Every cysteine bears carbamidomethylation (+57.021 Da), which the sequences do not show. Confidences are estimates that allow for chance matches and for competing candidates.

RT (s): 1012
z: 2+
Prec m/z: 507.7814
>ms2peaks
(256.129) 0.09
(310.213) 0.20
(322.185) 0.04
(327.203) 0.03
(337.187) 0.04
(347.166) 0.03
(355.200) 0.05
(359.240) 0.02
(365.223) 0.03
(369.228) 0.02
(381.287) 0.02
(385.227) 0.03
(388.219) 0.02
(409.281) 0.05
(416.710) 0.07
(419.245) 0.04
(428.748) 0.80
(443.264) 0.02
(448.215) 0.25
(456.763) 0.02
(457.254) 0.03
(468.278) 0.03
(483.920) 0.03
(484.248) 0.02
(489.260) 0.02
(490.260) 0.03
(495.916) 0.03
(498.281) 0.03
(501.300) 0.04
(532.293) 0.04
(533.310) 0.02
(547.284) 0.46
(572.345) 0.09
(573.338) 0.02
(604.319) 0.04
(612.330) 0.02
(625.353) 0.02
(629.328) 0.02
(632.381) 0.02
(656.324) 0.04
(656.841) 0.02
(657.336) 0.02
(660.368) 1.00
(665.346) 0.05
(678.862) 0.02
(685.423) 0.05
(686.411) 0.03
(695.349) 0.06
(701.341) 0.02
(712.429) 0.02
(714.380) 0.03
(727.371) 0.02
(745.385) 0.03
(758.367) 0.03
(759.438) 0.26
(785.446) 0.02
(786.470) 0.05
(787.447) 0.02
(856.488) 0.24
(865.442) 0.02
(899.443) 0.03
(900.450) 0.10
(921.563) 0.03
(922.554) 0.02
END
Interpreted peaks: [(256.129, "b3"), (310.213, "internal PVL"), (327.203, "a4"), (337.187, "b4-H2O"), (347.166, "y3"), (355.200, "b4"), (409.281, "internal PVLV"), (428.748, "y8(2+)"), (448.215, "y4"), (468.278, "b5"), (547.284, "y5"), (625.353, "internal PVLVTD"), (660.368, "y6"), (759.438, "y7"), (856.488, "y8")]
Peptide call: SAPVLVTDGR
Reliability: 99%
Theoretical neutral mass: 1013.5506 Da
Precursor mass error: -2.3 ppm
Share of listed intensity explained: 69%
Cleavages seen: 6 of 9
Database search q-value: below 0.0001
Organism: Myxococcus xanthus
Residues the ladder does not order: S1-A2, D8-R10

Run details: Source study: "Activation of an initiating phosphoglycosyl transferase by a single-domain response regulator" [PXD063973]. The sample was obtained from Myxococcus xanthus DK 1622. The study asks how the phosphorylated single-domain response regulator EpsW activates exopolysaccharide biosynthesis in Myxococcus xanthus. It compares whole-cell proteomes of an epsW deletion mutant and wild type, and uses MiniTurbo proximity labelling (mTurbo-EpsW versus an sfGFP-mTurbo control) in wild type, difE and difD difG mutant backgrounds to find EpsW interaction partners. Conditions of this sample: strain: DK1622 background; material: cells. Cleaved with trypsin. Spectra were acquired by HCD fragmentation; the instrument was Orbitrap Exploris 480.